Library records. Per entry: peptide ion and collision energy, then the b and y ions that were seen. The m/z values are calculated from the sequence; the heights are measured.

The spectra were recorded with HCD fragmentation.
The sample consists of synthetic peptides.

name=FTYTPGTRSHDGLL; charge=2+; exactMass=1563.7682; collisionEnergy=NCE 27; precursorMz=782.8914
249.12;17 [b2]
412.19;8 [b3]
513.23;23 [b4]
526.78;29 [y10(2+)]
554.29;1 [y5]
574.78;4 [b10(2+)]
577.30;18 [y11(2+)]
632.29;11 [b11(2+)]
641.33;2 [y6]
658.83;21 [y12(2+)]
660.80;18 [b12(2+)]
709.36;14 [y13(2+)]
717.34;39 [b13(2+)]
797.43;1 [y7]
924.46;3 [b8]
955.50;6 [y9]
1011.49;1 [b9]
1052.55;100 [y10]
1148.55;7 [b10]
1153.60;16 [y11]
1316.66;12 [y12]

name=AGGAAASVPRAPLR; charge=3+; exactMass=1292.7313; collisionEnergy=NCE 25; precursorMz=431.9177
129.07;14 [b2]
175.12;3 [y1]
186.09;16 [b3]
257.12;8 [b4]
328.16;3 [b5]
355.23;2 [y6(2+)]
385.26;1 [y3]
399.20;1 [b6]
404.76;2 [y7(2+)]
448.28;19 [y8(2+)]
456.29;1 [y4]
483.80;53 [y9(2+)]
519.31;100 [y10(2+)]
554.83;20 [y11(2+)]
583.34;75 [y12(2+)]
611.85;82 [y13(2+)]
709.45;1 [y6]
895.55;1 [y8]

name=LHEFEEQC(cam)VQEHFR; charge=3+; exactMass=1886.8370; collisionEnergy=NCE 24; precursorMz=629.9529
175.12;8 [y1]
230.13;5 [y3(2+)]
251.15;87 [b2]
294.65;2 [y4(2+)]
322.19;13 [y2]
328.66;1 [b5(2+)]
358.68;5 [y5(2+)]
380.19;23 [b3]
393.18;4 [b6(2+)]
408.21;8 [y6(2+)]
457.21;7 [b7(2+)]
459.25;16 [y3]
488.23;8 [y7(2+)]
527.26;4 [b4]
537.22;10 [b8(2+)]
552.26;6 [y8(2+)]
586.76;2 [b9(2+)]
588.29;21 [y4]
616.78;10 [y9(2+)]
650.78;1 [b10(2+)]
656.30;8 [b5]
681.30;12 [y10(2+)]
715.31;1 [b11(2+)]
716.35;41 [y5]
754.83;35 [y11(2+)]
783.84;3 [b12(2+)]
785.35;10 [b6]
815.42;47 [y6]
819.35;100 [y12(2+)]
857.37;1 [b13(2+)]
887.88;4 [y13(2+)]
913.41;8 [b7]
975.45;12 [y7]
1073.44;6 [b8]
1103.51;3 [y8]
1172.50;3 [b9]
1232.55;2 [y9]
1300.56;1 [b10]
1361.59;1 [y10]
1429.61;1 [b11]

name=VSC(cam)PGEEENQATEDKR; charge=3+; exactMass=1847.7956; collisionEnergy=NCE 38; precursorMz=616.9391
175.12;41 [y1]
187.11;13 [b2]
303.21;100 [y2]
418.24;7 [y3]
648.33;31 [y5]
703.31;16 [y12(2+)]
719.37;39 [y6]
751.84;57 [y13(2+)]
847.43;14 [y7]
961.47;23 [y8]
1002.38;10 [b9]
1090.51;14 [y9]
1219.55;13 [y10]
1405.62;13 [y12]

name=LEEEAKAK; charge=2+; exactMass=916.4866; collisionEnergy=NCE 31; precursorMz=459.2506
147.11;33 [y1]
218.15;11 [y2]
243.13;64 [b2]
417.28;22 [y4]
675.37;100 [y6]
804.41;61 [y7]

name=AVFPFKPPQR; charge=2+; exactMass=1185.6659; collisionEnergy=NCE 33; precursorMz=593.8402
171.11;24 [b2]
175.12;10 [y1]
313.19;6 [y5(2+)]
318.18;8 [b3]
386.73;4 [y6(2+)]
400.23;3 [y3]
415.23;2 [b4]
435.25;68 [y7(2+)]
497.28;98 [y4]
508.79;42 [y8(2+)]
625.38;25 [y5]
772.45;29 [y6]
869.50;100 [y7]
1016.57;14 [y8]

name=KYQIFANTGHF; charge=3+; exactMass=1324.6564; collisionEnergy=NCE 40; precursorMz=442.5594
166.09;26 [y1]
292.17;22 [b2]
303.15;100 [y2]
360.17;34 [y3]
420.22;73 [b3]
461.21;22 [y4]
533.31;72 [b4]
575.26;22 [y5]
646.29;24 [y6]
680.38;9 [b5]

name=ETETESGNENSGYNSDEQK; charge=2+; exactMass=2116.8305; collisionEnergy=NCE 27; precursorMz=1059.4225
147.11;25 [y1]
231.10;60 [b2]
275.17;28 [y2]
360.14;32 [b3]
404.21;19 [y3]
461.19;35 [b4]
519.24;31 [y4]
590.23;23 [b5]
606.27;63 [y5]
677.26;16 [b6]
720.32;100 [y6]
848.33;11 [b8]
883.38;40 [y7]
940.40;69 [y8]
944.38;16 [y17(2+)]
977.37;16 [b9]
1027.43;68 [y9]
1141.48;75 [y10]
1270.52;35 [y11]
1384.56;27 [y12]
1441.58;65 [y13]
1512.57;18 [b14]
1528.61;100 [y14]
1657.66;27 [y15]
1758.70;16 [y16]

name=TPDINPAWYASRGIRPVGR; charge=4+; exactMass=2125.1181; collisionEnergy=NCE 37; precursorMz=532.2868
175.12;7 [y1]
199.11;8 [b2]
314.13;13 [b3]
377.74;3 [y7(2+)]
411.24;3 [y11(3+)]
427.22;2 [b4]
428.26;8 [y4]
473.27;6 [y12(3+)]
496.94;5 [y13(3+)]
529.30;100 [y14(3+)]
534.82;3 [y10(2+)]
541.26;3 [b5]
567.31;56 [y15(3+)]
605.00;32 [y16(3+)]
616.35;6 [y11(2+)]
632.34;3 [b17(3+)]
643.35;53 [y17(3+)]
675.70;9 [y18(3+)]
709.39;10 [y12(2+)]
744.91;6 [y13(2+)]
793.44;24 [y14(2+)]
850.46;8 [y15(2+)]
898.47;2 [b16(2+)]
907.00;1 [y16(2+)]
964.52;1 [y17(2+)]

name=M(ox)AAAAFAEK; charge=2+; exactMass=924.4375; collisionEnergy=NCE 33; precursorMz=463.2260
147.11;55 [y1]
219.08;87 [b2]
276.16;44 [y2]
290.12;39 [b3]
347.19;71 [y3]
494.26;83 [y4]
565.30;62 [y5]
579.26;5 [b6]
636.34;91 [y6]
707.37;100 [y7]
778.41;43 [y8]